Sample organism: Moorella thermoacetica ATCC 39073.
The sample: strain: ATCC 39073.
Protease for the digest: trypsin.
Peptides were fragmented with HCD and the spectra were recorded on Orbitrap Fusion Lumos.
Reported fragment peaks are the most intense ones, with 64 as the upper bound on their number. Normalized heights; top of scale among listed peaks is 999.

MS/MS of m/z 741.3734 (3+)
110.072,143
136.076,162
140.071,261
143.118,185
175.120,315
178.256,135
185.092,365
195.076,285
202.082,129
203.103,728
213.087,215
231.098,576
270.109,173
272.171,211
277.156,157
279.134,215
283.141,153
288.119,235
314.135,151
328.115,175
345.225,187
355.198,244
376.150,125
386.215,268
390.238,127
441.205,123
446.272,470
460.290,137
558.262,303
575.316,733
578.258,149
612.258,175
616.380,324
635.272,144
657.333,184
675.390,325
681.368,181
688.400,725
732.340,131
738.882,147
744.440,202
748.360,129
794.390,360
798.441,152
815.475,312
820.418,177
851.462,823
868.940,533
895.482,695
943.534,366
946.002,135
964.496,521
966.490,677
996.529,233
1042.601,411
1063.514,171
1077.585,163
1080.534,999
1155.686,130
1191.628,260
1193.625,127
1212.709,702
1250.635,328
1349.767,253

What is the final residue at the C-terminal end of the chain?
R, arginine.

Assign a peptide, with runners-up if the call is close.
GGVSNAPYDGLNLGLHVGDNPR
Probability correct: 0.99
Next best: -

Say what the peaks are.
110.072 immonium H; 136.076 immonium Y; 175.120 y1; 272.171 y2; 283.141 b4-H2O; 376.150 int. PYD; 386.215 y3; 558.262 y5; 657.333 y6; 681.368 y13++; 738.882 y14++; 794.390 y7; 820.418 y15++; 868.940 y16++; 964.496 y9; 1077.585 y10; 1191.628 y11
Probably mixed in: ETGLNDYIETGIR (2+, m/z 740.87): 231.098 b2; 288.119 b3; 345.225 y3; 446.272 y4; 575.316 y5; 688.400 y6; 851.462 y7; 966.490 y8; 1080.534 y9; 1250.635 y11